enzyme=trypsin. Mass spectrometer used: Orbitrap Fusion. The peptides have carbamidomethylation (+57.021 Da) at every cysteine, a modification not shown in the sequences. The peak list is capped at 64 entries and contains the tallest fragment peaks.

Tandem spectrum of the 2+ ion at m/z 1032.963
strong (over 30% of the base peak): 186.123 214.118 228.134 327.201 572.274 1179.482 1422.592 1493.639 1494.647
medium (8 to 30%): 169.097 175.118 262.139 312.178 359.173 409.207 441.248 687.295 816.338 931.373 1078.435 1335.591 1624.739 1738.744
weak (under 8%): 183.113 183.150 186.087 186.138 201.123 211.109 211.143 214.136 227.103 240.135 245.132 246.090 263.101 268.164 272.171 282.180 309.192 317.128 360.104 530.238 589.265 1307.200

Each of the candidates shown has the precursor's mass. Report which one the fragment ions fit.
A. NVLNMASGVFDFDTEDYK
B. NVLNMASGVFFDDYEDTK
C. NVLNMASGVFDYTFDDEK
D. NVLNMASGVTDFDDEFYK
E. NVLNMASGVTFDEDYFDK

Best fit: E

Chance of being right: 99%
Annotation: 183.113 internal VT-H2O | 186.123 a2 | 201.123 internal VT | 214.118 b2 | 228.134 internal LN | 246.090 internal NM | 262.139 y2 | 263.101 internal FD | 309.192 b3-H2O | 317.128 internal NMA | 327.201 b3 | 359.173 internal LNM | 360.104 internal DED | 409.207 y3 | 441.248 b4 | 572.274 y4 | 687.295 y5 | 816.338 y6 | 931.373 y7 | 1078.435 y8 | 1179.482 y9 | 1335.591 y11 | 1422.592 y12 | 1493.639 b14 | 1494.647 b14 13C | 1738.744 y15